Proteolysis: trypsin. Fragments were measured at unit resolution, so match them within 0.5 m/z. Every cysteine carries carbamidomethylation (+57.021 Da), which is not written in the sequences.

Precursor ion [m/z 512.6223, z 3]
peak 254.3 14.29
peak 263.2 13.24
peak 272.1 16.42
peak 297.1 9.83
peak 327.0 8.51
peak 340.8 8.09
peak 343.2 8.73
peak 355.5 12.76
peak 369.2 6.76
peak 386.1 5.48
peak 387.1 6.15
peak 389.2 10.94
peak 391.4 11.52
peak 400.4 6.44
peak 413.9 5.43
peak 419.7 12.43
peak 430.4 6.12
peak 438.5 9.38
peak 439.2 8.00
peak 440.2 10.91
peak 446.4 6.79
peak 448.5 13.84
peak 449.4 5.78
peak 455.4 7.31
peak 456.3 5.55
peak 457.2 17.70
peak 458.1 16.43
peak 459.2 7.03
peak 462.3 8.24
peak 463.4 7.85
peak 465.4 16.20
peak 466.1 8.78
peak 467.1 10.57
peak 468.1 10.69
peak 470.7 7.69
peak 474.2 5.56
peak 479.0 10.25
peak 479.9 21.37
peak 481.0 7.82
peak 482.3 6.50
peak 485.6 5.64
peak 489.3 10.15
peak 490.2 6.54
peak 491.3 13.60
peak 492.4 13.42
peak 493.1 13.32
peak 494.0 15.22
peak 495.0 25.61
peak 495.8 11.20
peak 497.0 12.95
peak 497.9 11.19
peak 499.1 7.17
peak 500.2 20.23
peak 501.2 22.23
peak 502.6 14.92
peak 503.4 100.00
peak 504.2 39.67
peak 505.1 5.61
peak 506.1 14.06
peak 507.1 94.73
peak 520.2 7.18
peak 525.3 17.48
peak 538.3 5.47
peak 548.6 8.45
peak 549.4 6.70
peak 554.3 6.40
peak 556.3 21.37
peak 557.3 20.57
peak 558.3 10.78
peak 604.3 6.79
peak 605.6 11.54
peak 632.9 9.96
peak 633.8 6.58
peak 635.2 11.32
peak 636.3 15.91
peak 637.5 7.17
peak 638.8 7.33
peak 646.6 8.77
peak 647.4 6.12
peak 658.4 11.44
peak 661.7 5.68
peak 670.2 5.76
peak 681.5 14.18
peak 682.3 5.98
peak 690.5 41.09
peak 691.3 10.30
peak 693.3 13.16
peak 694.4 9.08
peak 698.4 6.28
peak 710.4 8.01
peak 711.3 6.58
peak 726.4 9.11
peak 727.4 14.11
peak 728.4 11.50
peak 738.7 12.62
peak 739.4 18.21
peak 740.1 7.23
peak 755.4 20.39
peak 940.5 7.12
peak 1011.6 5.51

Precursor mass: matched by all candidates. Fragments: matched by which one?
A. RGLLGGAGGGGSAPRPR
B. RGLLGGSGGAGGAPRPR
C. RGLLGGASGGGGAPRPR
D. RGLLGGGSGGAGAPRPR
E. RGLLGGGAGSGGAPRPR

Answer: B
Matched b and y ions per candidate: 23 for A, 27 for B, 23 for C, 24 for D and 25 for E.

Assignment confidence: 99%
Ions assigned:
272.1,y2
391.4,y8^2
413.9,b10^2
419.7,y9^2
440.2,b4
448.5,y10^2
470.7,b12^2
520.2,y12^2
525.3,y4
554.3,b6
605.6,y14^2
632.9,b15^2
681.5,b16^2 or y16-H2O^2
690.5,y16^2
698.4,b8
710.4,y7
755.4,b9
940.5,b12
1011.6,b13